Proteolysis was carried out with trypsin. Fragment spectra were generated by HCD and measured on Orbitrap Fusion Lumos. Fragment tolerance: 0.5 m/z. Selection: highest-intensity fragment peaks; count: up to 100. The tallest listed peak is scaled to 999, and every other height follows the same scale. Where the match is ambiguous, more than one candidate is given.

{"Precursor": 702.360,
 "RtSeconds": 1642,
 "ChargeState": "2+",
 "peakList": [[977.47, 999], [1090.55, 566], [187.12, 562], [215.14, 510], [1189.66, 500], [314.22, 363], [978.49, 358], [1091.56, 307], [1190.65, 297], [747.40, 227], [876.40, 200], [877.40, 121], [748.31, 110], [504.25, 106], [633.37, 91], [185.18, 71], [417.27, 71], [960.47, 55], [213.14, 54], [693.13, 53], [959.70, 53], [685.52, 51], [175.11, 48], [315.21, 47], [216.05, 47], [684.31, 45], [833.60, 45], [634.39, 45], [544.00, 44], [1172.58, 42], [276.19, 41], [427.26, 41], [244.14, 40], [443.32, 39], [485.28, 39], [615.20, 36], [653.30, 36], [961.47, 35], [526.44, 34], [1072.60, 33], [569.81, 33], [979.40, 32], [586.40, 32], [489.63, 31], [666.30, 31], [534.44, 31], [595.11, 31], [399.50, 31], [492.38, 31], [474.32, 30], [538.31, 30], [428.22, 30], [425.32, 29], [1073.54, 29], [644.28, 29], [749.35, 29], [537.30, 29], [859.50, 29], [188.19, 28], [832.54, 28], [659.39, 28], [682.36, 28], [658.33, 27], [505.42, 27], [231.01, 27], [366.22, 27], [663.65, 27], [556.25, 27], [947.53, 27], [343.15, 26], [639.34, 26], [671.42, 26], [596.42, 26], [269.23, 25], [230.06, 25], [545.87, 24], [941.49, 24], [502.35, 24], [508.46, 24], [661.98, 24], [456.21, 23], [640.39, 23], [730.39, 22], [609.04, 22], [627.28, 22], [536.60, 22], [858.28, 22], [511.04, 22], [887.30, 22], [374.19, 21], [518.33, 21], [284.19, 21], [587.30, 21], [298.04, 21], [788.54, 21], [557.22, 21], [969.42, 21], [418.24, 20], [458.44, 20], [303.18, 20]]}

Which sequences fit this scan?
1. TIVITENESNQR: firm

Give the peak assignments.
| m/z | ion |
|---|---|
| 175.11 | y(1) +R |
| 303.18 | y(2) +Q |
| 417.27 | y(3) +N |
| 504.25 | y(4) +S |
| 633.37 | y(5) +E |
| 747.40 | y(6) +N |
| 876.40 | y(7) +E |
| 977.47 | y(8) +T |
| 1090.55 | y(9) +I |
| 1189.66 | y(10) +V |
| 215.14 | b(2) +TI |
| 314.22 | b(3) +V |
| 427.26 | b(4) +I |
| 730.39 | y(6)-NH3 |
| 960.47 | y(8)-NH3 |
| 1072.60 | y(9)-H2O |
| 1172.58 | y(10)-NH3 |
| 639.34 | b(6)-H2O |
| 187.12 | a(2) |
| 418.24 | y(3) iso1 |
| 505.42 | y(4) iso1 |
| 634.39 | y(5) iso1 |
| 748.31 | y(6) iso1 |
| 877.40 | y(7) iso1 |
| 961.47 | y(8)-NH3 iso1 |
| 978.49 | y(8) iso1 |
| 1091.56 | y(9) iso1 |
| 1190.65 | y(10) iso1 |

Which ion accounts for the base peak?
m/z 977.47 is due to y(8), that is, the last 8 residues (TENESNQR), charge 1+.